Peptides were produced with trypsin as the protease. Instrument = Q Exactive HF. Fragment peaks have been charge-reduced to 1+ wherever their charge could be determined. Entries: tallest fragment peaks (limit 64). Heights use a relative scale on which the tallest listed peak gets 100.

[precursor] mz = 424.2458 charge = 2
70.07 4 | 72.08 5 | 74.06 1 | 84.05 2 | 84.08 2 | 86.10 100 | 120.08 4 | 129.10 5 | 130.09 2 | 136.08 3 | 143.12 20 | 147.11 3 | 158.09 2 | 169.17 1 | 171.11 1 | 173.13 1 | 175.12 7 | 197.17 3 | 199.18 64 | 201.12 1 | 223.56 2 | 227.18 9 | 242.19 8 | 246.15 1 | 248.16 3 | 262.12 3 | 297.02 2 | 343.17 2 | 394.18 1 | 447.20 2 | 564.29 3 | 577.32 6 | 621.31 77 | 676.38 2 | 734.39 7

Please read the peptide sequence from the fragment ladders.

The precursor appears at m/z 424.2458 with charge 2+; its neutral mass is 846.477 Da.

y series, C-terminal end first, starting from the mass of water plus a proton (19.018):
y1 175.12: +156.10 = R
y2 246.15: +71.03 = A
y? 564.29: +318.14 = unidentified residues
y? 621.31: +57.02 = G
y? 734.39: +113.08 = L/I
Whole peptide (MH+) minus the last y ion: 113.09 = L/I

Together the steps give LLG<gap 318.14>AR, with each open stretch written as its mass. L = Leu or Ile.

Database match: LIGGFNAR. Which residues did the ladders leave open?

Gap 318.14 -> GFN (318.133)
The whole peptide comes to 846.471 Da, against 846.477 measured.

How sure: high, 90%
Matched peaks:
* 86.10 = imm L/I
* 120.08 = imm F
* 143.12 = IG-CO internal
* 158.09 = y1-NH3
* 171.11 = IG internal
* 175.12 = y1
* 199.18 = a2
* 227.18 = b2
* 246.15 = y2
* 262.12 = FN internal
* 343.17 = y3-NH3
* 564.29 = y5
* 621.31 = y6
* 734.39 = y7